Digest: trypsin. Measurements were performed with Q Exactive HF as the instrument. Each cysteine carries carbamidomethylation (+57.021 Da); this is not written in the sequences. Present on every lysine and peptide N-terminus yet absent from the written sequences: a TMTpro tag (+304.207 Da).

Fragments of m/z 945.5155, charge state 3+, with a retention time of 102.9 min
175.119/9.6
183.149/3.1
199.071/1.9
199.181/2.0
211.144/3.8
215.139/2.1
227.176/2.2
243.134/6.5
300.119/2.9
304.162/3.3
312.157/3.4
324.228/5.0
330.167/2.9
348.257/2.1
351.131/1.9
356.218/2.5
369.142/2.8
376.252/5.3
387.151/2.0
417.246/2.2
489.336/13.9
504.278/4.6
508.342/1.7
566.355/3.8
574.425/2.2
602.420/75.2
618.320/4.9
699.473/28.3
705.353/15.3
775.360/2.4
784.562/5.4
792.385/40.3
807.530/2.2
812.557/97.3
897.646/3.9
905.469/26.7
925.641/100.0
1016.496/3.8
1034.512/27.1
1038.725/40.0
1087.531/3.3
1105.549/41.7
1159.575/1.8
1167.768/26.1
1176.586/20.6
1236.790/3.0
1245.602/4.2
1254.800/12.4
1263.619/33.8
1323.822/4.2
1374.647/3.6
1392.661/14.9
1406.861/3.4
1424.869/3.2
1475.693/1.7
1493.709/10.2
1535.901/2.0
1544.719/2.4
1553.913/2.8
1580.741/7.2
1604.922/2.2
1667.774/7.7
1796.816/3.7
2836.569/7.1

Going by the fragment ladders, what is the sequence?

The precursor's neutral mass is 2833.525 Da, given m/z 945.5155 and charge 3+.

The y series is read from the C-terminus and starts from water plus a proton (19.018):
y1 175.119: +156.101 = R
y2 304.162: +129.043 = E
y3 417.246: +113.084 = L/I
y4 504.278: +87.032 = S
y5 618.320: +114.042 = N
y6 705.353: +87.033 = S
y7 792.385: +87.032 = S
y8 905.469: +113.084 = L/I
y9 1034.512: +129.043 = E
y10 1105.549: +71.037 = A
y11 1176.586: +71.037 = A
y12 1263.619: +87.033 = S
y13 1392.661: +129.042 = E
y14 1493.709: +101.048 = T
y15 1580.741: +87.032 = S
y16 1667.774: +87.033 = S
y17 1796.816: +129.042 = E
Last y -> MH+ (whole peptide): 1037.72 = a gap, left open

b series, read from the N-terminus, beginning at a proton (1.007):
b1 376.252: +375.245 = A with the terminal +304.21
b2 489.336: +113.084 = L/I
b3 602.420: +113.084 = L/I
b4 699.473: +97.053 = P
b5 812.557: +113.084 = L/I
b6 925.641: +113.084 = L/I
b7 1038.725: +113.084 = L/I
b8 1167.768: +129.043 = E
b9 1254.800: +87.032 = S

For the matched peptide, ALLPLLLESSTESAAEISSNSLER, the calculated mass is 2833.525 Da. The ladders do not distinguish L from I.

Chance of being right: 0.99
Identified fragments:
925.64: b6
812.56: b5
602.42: b3
1105.55: y10
792.39: y7
1038.73: b7
1263.62: y12
699.47: b4
1034.51: y9
905.47: y8
1167.77: b8
1176.59: y11
705.35: y6
1392.66: y13
489.34: b2
1254.80: b9
1493.71: y14
175.12: y1
1667.77: y16
1580.74: y15
243.13: int(LE)
784.56: a5
376.25: b1
324.23: int(LLP)
618.32: y5
504.28: y4
1323.82: b10-18
1245.60: y12-18
897.65: a6
211.14: int(LP)
566.36: int(PLLLE)
1016.50: y9-18
1796.82: y17
1374.65: y13-18
312.16: int(LES-18)
304.16: y2
1087.53: y10-18
1424.87: b11-18
183.15: int(LP-28)
1236.79: b9-18
330.17: int(LES)
1553.91: b12-18
356.22: int(LLE)
775.36: y7-17
574.43: a3
227.18: int(LL)
417.25: y3
348.26: a1
215.14: int(LE-28)
199.18: int(LL-28)
1475.69: y14-18